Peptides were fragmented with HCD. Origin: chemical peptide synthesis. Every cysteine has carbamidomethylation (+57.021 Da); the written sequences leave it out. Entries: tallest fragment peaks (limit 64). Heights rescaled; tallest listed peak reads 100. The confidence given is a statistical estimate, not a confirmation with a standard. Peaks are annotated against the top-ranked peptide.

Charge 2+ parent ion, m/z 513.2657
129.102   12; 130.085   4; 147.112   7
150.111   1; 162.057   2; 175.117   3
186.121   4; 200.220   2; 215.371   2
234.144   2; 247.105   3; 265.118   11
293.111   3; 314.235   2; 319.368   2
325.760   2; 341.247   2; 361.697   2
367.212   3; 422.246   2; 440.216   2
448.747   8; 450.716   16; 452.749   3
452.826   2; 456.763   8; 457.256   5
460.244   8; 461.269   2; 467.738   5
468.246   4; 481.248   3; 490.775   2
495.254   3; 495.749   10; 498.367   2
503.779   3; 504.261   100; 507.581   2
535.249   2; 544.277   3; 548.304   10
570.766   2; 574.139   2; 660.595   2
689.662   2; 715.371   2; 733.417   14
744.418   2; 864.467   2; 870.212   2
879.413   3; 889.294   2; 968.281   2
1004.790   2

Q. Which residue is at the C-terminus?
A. K, lysine.

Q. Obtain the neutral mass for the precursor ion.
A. Neutral mass: 1024.517 Da; formula: (m/z − 1.00728) × 2.

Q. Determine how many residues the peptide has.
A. It has 9 residues.

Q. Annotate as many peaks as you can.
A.
y1: 147.11
y2: 234.14
y4: 461.27
y5: 548.30
y7: 733.42
y7^2+: 367.21
y8^2+: 448.75
b2: 293.11
b8: 879.41
b8^2+: 440.22
y1-H2O: 129.10
y1-NH3: 130.09
a2: 265.12
parent-H2O^2+: 504.26
internal GK: 186.12

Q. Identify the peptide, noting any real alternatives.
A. EYGKSLNSK
P(correct): 0.99

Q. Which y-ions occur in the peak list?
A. y1, y2, y4, y5, y7 and y8.

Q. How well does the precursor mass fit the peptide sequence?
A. The mass error is -2.0 ppm, as the calculated m/z is 513.2667.

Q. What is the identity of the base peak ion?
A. m/z: 504.261 | Ion: parent-H2O^2+ | Description: the whole peptide after loss of water